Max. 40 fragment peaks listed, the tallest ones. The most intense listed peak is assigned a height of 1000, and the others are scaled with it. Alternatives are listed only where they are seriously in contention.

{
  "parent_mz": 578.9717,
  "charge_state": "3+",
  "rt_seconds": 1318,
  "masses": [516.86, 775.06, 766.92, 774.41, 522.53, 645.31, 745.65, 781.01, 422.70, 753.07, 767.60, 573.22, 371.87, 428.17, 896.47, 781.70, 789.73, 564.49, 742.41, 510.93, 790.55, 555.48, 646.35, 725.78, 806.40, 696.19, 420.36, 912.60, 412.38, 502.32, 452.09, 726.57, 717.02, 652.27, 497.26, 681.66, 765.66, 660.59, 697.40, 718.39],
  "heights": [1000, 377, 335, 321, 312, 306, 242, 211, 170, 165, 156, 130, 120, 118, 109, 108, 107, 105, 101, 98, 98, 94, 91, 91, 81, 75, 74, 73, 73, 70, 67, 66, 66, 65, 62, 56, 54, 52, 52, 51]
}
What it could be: no reliable match

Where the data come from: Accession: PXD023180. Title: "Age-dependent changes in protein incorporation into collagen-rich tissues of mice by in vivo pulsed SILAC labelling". The material is from Mus musculus. Experimental condition: treatment: pulsed SILAC heavy lysine diet. Proteolysis was carried out with trypsin. Fragmentation type: CID. Fragment masses are of low resolution, good to about 0.5 m/z.